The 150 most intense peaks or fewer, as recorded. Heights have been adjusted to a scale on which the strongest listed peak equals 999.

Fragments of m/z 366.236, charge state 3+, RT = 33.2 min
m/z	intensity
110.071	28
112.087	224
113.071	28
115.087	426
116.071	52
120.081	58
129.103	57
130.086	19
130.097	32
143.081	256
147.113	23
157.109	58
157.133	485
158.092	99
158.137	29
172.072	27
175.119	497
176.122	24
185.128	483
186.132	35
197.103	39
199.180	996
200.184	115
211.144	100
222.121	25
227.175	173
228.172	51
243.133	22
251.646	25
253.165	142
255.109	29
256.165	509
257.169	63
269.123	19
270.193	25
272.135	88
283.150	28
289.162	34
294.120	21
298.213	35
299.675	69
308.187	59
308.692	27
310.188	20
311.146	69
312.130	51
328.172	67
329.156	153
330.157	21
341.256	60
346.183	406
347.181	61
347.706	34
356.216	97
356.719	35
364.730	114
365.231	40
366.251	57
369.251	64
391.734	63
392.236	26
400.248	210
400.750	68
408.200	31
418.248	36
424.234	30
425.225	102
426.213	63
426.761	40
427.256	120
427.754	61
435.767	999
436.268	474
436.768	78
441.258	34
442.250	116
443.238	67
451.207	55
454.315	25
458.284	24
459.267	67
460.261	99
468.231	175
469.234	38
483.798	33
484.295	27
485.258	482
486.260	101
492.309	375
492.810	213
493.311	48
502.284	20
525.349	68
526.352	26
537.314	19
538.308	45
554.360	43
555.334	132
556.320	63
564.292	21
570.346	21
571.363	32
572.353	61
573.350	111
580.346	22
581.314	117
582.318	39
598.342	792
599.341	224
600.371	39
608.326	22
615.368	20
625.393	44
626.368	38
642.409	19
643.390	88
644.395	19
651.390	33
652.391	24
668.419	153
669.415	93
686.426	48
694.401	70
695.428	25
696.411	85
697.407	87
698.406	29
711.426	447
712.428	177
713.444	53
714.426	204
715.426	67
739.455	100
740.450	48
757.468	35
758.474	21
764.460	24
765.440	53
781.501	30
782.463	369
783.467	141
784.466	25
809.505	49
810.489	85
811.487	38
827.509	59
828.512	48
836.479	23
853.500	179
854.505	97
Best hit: LLAALIRGNR
Certainty: 0.99
Modified residues: none
Formula: C48H89N17O12
Explained intensity: 71%
Neutral mass: 1095.686 Da
Residues whose order the peaks leave open: none
Assignments: 175.119 [y1], 289.162 [y2], 346.183 [y3], 502.284 [y4], 251.646 [y4²⁺], 615.368 [y5], 308.187 [y5²⁺], 400.248 [y7²⁺], 435.767 [y8²⁺], 492.309 [y9²⁺], 227.175 [b2], 298.213 [b3], 369.251 [b4], 157.109 [y1-H2O], 158.092 [y1-NH3], 272.135 [y2-NH3], 328.172 [y3-H2O], 329.156 [y3-NH3], 485.258 [y4-NH3], 243.133 [y4-NH3²⁺], 598.342 [y5-NH3], 299.675 [y5-NH3²⁺], 711.426 [y6-NH3], 356.216 [y6-NH3²⁺], 782.463 [y7-NH3], 391.734 [y7-NH3²⁺], 853.500 [y8-NH3], 427.256 [y8-NH3²⁺], 483.798 [y9-NH3²⁺], 199.180 [a2], 341.256 [a4], 115.087 [AA-CO internal], 143.081 [AA internal], 157.133 [LA-CO internal], 172.072 [GN internal], 185.128 [LA internal], 256.165 [LAA internal], 270.193 [IR internal], 441.258 [IRGN internal], 454.315 [ALIR internal], 112.087 [immonium R-NH3], 158.137 [LA-CO internal iso1], 176.122 [y1 iso1], 186.132 [LA internal iso1], 200.184 [a2 iso1], 257.169 [LAA internal iso1], 330.157 [y3-NH3 iso1], 356.719 [y6-NH3²⁺ iso1], 392.236 [y7-NH3²⁺ iso1], 400.750 [y7²⁺ iso1], 427.754 [y8-NH3²⁺ iso1], 436.268 [y8²⁺ iso1], 436.768 [y8²⁺ iso2], 484.295 [y9-NH3²⁺ iso1], 486.260 [y4-NH3 iso1], 492.810 [y9²⁺ iso1], 493.311 [y9²⁺ iso2], 599.341 [y5-NH3 iso1], 712.428 [y6-NH3 iso1], 783.467 [y7-NH3 iso1], 784.466 [y7-NH3 iso2], 854.505 [y8-NH3 iso1]

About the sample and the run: Sample details: run type: standard. Ion dissociation was performed by HCD. Origin: chemical peptide synthesis.